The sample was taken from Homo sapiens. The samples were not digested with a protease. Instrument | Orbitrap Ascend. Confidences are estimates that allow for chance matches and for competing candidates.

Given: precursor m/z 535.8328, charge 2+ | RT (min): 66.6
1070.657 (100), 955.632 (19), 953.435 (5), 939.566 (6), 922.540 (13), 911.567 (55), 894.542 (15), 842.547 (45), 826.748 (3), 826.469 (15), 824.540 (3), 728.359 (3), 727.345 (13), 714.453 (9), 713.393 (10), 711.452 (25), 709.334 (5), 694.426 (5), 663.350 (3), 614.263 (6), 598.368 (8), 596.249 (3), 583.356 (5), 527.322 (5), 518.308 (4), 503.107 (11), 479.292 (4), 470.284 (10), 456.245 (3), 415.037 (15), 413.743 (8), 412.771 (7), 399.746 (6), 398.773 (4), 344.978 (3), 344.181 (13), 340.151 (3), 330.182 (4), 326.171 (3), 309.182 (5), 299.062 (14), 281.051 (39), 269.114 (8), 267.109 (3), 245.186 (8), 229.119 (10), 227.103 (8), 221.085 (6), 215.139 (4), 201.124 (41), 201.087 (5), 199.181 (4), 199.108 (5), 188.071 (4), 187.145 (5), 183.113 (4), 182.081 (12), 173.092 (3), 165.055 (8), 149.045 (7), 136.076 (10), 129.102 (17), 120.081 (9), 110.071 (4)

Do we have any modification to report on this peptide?
None to report.

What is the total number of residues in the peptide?
It has 9 residues.

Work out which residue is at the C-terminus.
Leucine or isoleucine, L/I.

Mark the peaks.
[(245.19, "y2"), (714.45, "y6"), (842.55, "y7"), (955.63, "y8"), (229.12, "b2"), (713.39, "b6"), (413.74, "b7^2+"), (939.57, "b8"), (470.28, "b8^2+"), (922.54, "b8-NH3"), (201.12, "a2"), (911.57, "a8"), (527.32, "precursor-NH3^2+"), (1070.66, "precursor")]

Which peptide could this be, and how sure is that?
DLKNKNLLL
Certainty: high

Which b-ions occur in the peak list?
b2, b6, b7 and b8.